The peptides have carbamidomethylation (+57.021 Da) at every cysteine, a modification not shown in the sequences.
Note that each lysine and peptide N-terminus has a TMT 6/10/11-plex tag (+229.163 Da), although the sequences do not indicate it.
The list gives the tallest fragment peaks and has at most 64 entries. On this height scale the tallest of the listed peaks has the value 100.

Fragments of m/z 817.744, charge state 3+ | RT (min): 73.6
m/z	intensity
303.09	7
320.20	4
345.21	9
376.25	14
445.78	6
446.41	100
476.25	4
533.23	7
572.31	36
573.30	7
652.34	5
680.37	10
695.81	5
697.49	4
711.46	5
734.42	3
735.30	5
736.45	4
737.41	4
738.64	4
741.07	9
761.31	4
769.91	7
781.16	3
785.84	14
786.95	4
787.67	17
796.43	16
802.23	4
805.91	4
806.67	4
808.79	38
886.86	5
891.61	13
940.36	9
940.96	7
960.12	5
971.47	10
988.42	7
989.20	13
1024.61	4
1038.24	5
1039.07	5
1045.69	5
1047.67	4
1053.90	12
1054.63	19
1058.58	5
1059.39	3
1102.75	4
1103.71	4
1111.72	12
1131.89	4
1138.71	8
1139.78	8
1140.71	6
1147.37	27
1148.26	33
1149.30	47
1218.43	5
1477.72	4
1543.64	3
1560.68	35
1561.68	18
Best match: DMGFQYSCINDYRPVK [99%]
Calculated monoisotopic mass: 2450.2128 Da
Intensity explained: 48%
Cleavages seen: 11 of 15
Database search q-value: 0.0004
Source protein: ADP-ribosyl cyclase/cyclic ADP-ribose hydrolase 2 (BST1, Q10588)
Position in protein: 252-267
Taxon: Homo sapiens
Neutral mass: 2450.210 Da
Identified fragments: {"376.25": "y1", "572.31": "y3", "891.61": "y5", "446.41": "y5++", "697.49": "y9++", "741.07": "y10++", "960.12": "y13++", "1053.90": "y15++", "345.21": "b1", "476.25": "b2", "533.23": "b3", "680.37": "b4", "971.47": "b6", "1058.58": "b7", "1218.43": "b8", "1560.68": "b11", "940.36": "b13++", "989.20": "b14++", "711.46": "y4-NH3", "1543.64": "b11-NH3", "652.34": "a4", "573.30": "y3 isotope", "1059.39": "b7 isotope", "1561.68": "b11 isotope"}

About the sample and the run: The sample was sourced from Homo sapiens. Sample conditions: material: bronchoalveolar lavage fluid supernatant; mixed groups: active TB pretreatment and end of treatment in one TMT set; extract: albumin and IgG depleted, C18 StageTip fractionated peptides; fraction: fraction 6. Proteins were digested with trypsin. Fragment spectra were generated by CID and measured on Orbitrap Fusion Lumos. Fragment tolerance: 0.5 m/z.